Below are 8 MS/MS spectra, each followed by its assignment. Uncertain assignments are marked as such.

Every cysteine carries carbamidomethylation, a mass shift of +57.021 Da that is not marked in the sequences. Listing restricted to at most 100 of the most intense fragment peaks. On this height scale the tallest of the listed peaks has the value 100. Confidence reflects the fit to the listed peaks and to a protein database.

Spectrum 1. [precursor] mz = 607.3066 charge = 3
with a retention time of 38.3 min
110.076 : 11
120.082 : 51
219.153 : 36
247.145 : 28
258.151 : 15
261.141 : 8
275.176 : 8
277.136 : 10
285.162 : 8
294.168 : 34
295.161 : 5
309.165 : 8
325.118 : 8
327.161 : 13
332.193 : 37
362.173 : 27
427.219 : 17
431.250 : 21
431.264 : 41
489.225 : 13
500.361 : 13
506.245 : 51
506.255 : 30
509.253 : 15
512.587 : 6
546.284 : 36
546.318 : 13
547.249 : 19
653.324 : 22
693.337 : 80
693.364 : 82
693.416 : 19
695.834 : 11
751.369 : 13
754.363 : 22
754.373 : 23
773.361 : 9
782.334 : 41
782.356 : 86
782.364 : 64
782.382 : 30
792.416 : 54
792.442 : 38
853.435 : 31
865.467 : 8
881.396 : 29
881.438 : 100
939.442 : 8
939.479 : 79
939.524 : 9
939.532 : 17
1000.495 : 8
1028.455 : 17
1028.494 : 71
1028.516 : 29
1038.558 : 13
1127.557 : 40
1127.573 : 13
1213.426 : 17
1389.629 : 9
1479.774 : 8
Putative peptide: HRPDFEVFVFDVGQK - 99%
Matched intensity: 57%
Bonds covered: 11 of 14
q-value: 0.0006
Protein: Di-N-acetylchitobiase (Ctbs, Q8R242)
Residues: 38-52
Observed mass: 1818.898 Da
Labelled peaks: {"275.176": "y2", "332.193": "y3", "431.264": "y4", "546.284": "y5", "693.364": "y6", "792.416": "y7", "939.479": "y8", "1038.558": "y9", "294.168": "b2", "506.245": "b4", "653.324": "b5", "327.161": "b5^2", "782.356": "b6", "881.438": "b7", "1028.494": "b8", "1127.557": "b9", "277.136": "b2-NH3", "489.225": "b4-NH3", "754.363": "a6", "853.435": "a7", "1000.495": "a8", "247.145": "int VF", "362.173": "int VFD", "120.082": "imm. F"}

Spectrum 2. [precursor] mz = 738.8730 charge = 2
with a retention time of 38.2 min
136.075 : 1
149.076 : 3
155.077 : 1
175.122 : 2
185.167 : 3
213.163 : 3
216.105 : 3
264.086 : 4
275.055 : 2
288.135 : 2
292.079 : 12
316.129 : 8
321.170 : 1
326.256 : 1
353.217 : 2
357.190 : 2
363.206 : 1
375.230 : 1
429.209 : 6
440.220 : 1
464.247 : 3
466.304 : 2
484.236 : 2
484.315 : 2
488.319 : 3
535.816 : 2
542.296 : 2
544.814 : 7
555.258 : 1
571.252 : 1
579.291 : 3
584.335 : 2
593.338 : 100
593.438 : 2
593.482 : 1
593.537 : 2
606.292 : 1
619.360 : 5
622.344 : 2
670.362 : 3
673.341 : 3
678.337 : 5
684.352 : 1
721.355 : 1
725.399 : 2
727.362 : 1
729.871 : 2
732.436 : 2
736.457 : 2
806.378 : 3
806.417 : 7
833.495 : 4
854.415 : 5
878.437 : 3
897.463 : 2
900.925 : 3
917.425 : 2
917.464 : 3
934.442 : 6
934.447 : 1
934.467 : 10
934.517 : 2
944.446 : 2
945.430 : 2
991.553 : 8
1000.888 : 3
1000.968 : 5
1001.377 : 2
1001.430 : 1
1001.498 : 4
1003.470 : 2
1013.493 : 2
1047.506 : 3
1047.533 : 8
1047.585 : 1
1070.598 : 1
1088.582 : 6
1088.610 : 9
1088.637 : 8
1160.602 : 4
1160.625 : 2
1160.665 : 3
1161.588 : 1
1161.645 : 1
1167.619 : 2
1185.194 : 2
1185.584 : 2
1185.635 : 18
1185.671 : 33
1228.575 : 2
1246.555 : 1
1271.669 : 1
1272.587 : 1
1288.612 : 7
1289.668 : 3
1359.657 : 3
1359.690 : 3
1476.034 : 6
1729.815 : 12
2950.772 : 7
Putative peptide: MCPPGTTLMLISR - 99%
Matched intensity: 44%
Bonds covered: 10 of 12
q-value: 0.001
Protein: Proline rich, lacrimal 1 (Prol1, E9PYQ4)
Residues: 70-82
Observed mass: 1475.731 Da
Labelled peaks: {"175.122": "y1", "375.230": "y3", "488.319": "y4", "619.360": "y5", "732.436": "y6", "833.495": "y7", "991.553": "y9", "1088.610": "y10", "544.814": "y10^2", "1185.671": "y11", "593.338": "y11^2", "673.341": "y12^2", "292.079": "b2", "1070.598": "y10-H2O", "535.816": "y10-H2O^2", "584.335": "y11-H2O^2", "264.086": "a2", "729.871": "precursor-H2O^2"}

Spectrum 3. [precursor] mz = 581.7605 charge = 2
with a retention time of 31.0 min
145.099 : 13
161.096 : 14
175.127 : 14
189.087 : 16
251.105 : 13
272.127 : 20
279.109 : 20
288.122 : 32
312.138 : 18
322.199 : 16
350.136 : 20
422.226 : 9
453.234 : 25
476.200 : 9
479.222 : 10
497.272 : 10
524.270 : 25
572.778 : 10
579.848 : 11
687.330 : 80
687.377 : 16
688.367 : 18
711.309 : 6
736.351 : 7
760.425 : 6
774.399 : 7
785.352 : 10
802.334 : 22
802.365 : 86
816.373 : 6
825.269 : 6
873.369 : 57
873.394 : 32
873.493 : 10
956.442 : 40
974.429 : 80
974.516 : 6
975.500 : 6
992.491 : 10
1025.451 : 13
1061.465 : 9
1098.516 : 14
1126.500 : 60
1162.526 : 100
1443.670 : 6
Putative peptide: TSTADYAMFR - 99%
Matched intensity: 53%
Bonds covered: 7 of 9
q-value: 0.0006
Protein: Fibrinogen gamma chain (Fgg, Q8VCM7)
Residues: 282-291
Observed mass: 1161.506 Da
Labelled peaks: {"453.234": "y3", "524.270": "y4", "687.330": "y5", "802.365": "y6", "873.394": "y7", "974.429": "y8", "1061.465": "y9", "189.087": "b2", "476.200": "b5", "956.442": "y8-H2O", "272.127": "b3-H2O", "1162.526": "precursor", "350.136": "int ADY"}

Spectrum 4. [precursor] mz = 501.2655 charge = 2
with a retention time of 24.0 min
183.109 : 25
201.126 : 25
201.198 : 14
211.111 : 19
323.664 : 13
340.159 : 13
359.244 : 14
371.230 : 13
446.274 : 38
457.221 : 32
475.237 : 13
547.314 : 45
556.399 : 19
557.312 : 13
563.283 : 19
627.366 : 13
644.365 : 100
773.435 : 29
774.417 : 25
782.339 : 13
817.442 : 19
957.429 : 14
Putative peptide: EVEPTSIAR - 98%
Matched intensity: 46%
Bonds covered: 4 of 8
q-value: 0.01
Protein: Protein AMBP (Ambp, Q07456)
Residues: 193-201
Observed mass: 1000.516 Da
Labelled peaks: {"359.244": "y3", "446.274": "y4", "547.314": "y5", "644.365": "y6", "211.111": "b2-H2O", "201.126": "a2"}

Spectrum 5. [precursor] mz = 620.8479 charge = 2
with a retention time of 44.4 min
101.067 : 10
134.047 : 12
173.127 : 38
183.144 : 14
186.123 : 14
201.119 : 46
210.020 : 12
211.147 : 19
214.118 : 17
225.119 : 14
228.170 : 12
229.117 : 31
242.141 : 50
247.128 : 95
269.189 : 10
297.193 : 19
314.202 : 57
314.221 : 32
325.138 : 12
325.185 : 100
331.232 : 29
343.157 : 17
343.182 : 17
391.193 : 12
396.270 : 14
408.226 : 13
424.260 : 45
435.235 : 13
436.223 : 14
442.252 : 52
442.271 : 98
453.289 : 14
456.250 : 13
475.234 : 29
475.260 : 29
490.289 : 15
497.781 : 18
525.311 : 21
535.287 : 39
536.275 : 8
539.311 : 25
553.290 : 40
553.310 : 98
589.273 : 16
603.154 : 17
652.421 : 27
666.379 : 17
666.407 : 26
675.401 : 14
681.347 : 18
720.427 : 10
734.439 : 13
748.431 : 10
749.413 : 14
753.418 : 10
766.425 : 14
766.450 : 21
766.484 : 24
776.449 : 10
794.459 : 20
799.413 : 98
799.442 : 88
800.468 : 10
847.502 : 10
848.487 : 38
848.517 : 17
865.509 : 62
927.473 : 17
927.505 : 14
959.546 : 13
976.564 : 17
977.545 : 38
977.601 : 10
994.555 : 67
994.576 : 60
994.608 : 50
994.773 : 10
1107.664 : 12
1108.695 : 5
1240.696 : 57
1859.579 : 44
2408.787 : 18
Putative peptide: no confident match
Observed mass: 1239.681 Da

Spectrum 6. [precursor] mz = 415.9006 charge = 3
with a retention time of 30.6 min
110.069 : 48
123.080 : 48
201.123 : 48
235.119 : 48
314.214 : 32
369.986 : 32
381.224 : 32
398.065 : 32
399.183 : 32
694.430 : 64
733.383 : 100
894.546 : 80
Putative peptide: STYSISIIHPK - 75%
Observed mass: 1244.680 Da
Labelled peaks: {"381.224": "y3", "694.430": "y6", "894.546": "y8", "110.069": "imm. H"}

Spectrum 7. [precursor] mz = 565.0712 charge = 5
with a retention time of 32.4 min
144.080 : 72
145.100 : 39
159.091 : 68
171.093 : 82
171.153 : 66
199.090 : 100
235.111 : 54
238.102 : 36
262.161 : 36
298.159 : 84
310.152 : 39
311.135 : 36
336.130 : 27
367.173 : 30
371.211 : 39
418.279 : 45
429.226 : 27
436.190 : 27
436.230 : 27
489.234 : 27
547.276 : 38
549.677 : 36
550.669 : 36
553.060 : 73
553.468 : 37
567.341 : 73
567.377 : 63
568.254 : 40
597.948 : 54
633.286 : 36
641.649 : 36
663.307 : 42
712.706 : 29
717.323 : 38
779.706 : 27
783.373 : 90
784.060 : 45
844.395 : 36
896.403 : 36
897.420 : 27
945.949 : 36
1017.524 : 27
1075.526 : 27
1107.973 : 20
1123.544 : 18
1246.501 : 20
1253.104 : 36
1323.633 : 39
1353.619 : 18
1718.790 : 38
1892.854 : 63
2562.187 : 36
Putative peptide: no confident match
Observed mass: 2820.320 Da

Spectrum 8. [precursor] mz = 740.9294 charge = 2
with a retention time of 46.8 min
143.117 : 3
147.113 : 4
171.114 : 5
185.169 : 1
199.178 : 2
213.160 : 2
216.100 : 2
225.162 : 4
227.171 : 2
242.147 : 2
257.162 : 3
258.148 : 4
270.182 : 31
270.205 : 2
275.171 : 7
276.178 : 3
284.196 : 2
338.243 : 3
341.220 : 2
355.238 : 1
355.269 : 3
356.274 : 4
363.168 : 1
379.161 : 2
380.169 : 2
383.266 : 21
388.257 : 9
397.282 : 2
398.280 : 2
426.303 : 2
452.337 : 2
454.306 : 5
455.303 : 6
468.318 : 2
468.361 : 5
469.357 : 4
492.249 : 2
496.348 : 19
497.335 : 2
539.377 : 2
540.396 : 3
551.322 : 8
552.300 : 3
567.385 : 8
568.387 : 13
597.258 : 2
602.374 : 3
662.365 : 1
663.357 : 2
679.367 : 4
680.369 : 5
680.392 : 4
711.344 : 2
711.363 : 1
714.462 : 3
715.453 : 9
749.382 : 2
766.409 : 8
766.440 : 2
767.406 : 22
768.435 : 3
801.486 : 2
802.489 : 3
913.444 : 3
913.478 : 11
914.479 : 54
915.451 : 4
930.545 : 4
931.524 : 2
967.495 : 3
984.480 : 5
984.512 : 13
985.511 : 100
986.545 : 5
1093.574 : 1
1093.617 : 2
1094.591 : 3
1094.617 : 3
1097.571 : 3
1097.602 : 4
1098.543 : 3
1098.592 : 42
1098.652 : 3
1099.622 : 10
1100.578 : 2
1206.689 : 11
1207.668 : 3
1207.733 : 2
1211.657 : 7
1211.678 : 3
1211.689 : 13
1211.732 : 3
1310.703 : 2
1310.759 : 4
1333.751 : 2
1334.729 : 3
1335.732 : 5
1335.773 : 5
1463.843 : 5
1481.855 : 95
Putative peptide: GLVLIAFSQYLQK with an M+1 precursor - 90%
Matched intensity: 52%
Bonds covered: 11 of 12
Observed mass: 1479.844 Da (M+1 peak)
Labelled peaks: {"147.113": "y1", "275.171": "y2", "388.257": "y3", "551.322": "y4", "679.367": "y5", "766.409": "y6", "913.478": "y7", "984.512": "y8", "1097.602": "y9", "171.114": "b2", "270.182": "b3", "383.266": "b4", "496.348": "b5", "567.385": "b6", "714.462": "b7", "801.486": "b8", "1333.751": "b12", "257.162": "y2-H2O", "258.148": "y2-NH3", "749.382": "y6-NH3", "967.495": "y8-NH3", "143.117": "a2", "355.269": "a4", "363.168": "int FSQ", "379.161": "int SQY", "397.282": "int VLIA", "492.249": "int SQYL", "568.387": "b6 iso1", "680.369": "y5 iso1", "767.406": "y6 iso1", "802.489": "b8 iso1", "914.479": "y7 iso1", "985.511": "y8 iso1"}

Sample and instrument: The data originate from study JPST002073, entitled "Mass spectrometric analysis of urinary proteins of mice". The specimen is from Mus musculus. The study identifies urinary proteins that rise when proximal tubular endocytic uptake via megalin is lost. Urine from conditional megalin knockout mice was compared with control mice, and urine from cilastatin-treated C57BL/6J mice with vehicle-treated mice, with four mice per group and two injections per sample. Mouse urinary proteins analysed by semiquantitative LC-MS/MS on a TripleTOF 5600. Enzyme used for proteolysis: trypsin. Mass spectrometer: TripleTOF 5600.